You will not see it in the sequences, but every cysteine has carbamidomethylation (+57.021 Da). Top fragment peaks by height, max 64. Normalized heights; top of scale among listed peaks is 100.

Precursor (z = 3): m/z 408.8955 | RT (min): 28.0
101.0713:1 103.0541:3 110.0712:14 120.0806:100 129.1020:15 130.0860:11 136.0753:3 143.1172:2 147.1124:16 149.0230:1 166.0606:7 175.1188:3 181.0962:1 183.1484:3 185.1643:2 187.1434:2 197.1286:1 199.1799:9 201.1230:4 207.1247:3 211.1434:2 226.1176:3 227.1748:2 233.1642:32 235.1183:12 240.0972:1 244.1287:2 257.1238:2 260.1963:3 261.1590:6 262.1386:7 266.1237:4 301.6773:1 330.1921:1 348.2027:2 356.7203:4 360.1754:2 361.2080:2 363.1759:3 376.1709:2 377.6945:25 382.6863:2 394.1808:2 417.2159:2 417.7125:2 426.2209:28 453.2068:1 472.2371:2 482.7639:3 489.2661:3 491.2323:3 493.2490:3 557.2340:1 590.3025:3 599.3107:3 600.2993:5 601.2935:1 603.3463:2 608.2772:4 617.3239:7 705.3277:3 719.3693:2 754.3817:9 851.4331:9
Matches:
- FILPHQQVDK | near certain, 99%
Calculated mass: 1223.6663 Da | Error: -1.3 ppm | Measured neutral mass: 1223.665 Da | Order not fixed by the main ion series: F1-I2
Fragment assignments:
101.0713 1 Imm-Q
103.0541 3 n/a
110.0712 14 Imm-H
120.0806 100 Imm-F
129.1020 15 y1-18
130.0860 11 y1-17
136.0753 3 n/a
143.1172 2 n/a
147.1124 16 y1
149.0230 1 n/a
166.0606 7 n/a
175.1188 3 n/a
181.0962 1 n/a
183.1484 3 internal LP-28
185.1643 2 n/a
187.1434 2 n/a
197.1286 1 n/a
199.1799 9 internal IL-28
201.1230 4 n/a
207.1247 3 internal PH-28
211.1434 2 internal LP
226.1176 3 n/a
227.1748 2 internal IL
233.1642 32 a2
235.1183 12 internal PH
240.0972 1 n/a
244.1287 2 y2-18
257.1238 2 internal QQ
260.1963 3 n/a
261.1590 6 b2
262.1386 7 y2
266.1237 4 internal HQ
301.6773 1 n/a
330.1921 1 n/a
348.2027 2 internal LPH
356.7203 4 n/a
360.1754 2 n/a
361.2080 2 y3
363.1759 3 internal PHQ
376.1709 2 n/a
377.6945 25 y6^2+
382.6863 2 n/a
394.1808 2 internal HQQ
417.2159 2 y7-18^2+
417.7125 2 n/a
426.2209 28 y7^2+
453.2068 1 n/a
472.2371 2 y4-17
482.7639 3 y8^2+
489.2661 3 y4
491.2323 3 internal PHQQ
493.2490 3 internal HQQV
557.2340 1 n/a
590.3025 3 internal PHQQV
599.3107 3 y5-18
600.2993 5 y5-17
601.2935 1 n/a
603.3463 2 n/a
608.2772 4 n/a
617.3239 7 y5
705.3277 3 internal PHQQVD
719.3693 2 n/a
754.3817 9 y6
851.4331 9 y7

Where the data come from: The sample was sourced from Homo sapiens. The sample: run type: fraction series; strain: HCCLM3; material: cells; health: hepatocellular carcinoma; method: Q Exactive, data-dependent LC-MS/MS. Spectra were acquired by HCD fragmentation.